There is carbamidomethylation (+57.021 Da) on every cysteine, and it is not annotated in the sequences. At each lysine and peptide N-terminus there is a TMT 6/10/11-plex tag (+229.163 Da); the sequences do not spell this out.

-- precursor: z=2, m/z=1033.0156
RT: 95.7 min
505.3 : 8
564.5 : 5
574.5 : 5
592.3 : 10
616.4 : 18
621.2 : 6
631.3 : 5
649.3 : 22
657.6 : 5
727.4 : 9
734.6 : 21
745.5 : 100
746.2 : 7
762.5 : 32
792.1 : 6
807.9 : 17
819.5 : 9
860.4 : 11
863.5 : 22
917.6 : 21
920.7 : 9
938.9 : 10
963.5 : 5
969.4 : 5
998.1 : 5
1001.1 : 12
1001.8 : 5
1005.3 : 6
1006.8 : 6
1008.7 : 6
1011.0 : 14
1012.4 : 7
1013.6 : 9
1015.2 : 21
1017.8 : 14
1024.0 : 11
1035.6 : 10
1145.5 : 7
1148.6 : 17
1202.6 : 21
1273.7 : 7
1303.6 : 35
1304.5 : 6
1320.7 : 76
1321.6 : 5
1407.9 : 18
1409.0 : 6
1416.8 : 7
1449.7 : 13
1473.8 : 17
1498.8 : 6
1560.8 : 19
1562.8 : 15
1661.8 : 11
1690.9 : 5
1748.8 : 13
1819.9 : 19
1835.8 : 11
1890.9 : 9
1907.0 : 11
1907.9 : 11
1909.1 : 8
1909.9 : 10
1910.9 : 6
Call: SSTSGITGDIGDELQEAR - 0.99
PTMs: only the fixed ones
Mass error: -0.4 ppm
Share of listed intensity explained: 70%
Backbone bonds with an ion: 17 of 17
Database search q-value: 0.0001
Measured neutral mass: 2064.017 Da
Residues the ladder does not order: none
Fragment annotation: 616.4 y5 | 745.5 y6 +E | 860.4 y7 +D | 917.6 y8 +G | 1145.5 y10 +DI | 1202.6 y11 +G | 1303.6 y12 +T | 1416.8 y13 +I | 1473.8 y14 +G | 1560.8 y15 +S | 1661.8 y16 +T | 1748.8 y17 +S | 505.3 b3 +SST | 592.3 b4 +S | 649.3 b5 +G | 762.5 b6 +I | 863.5 b7 +T | 920.7 b8 +G | 1035.6 b9 +D | 1148.6 b10 +I | 1320.7 b12 +GD | 1449.7 b13 +E | 1562.8 b14 +L | 1690.9 b15 +Q | 1819.9 b16 +E | 1890.9 b17 +A | 727.4 y6-H2O | 1012.4 y9-H2O | 1013.6 y9-NH3 | 631.3 b5-H2O | 734.6 a6 | 1024.0 precursor-H2O++ | 1304.5 y12 13C | 1321.6 b12 13C

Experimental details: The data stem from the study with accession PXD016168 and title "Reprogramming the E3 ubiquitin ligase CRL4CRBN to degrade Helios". This sample is of Homo sapiens origin. Experimental condition: run type: fraction series; strain: Jurkat; material: cells; health: T-cell acute lymphoblastic leukemia cell line; time: 4 hours; tmt channels: vehicle (DMSO) x3, ALV1 1 µM, ALV2 1 µM; fraction: 14. Enzyme used for proteolysis: trypsin. For these measurements the instrument was Orbitrap Fusion Lumos and fragmentation was done by CID. Fragment masses are of low resolution, good to about 0.5 m/z.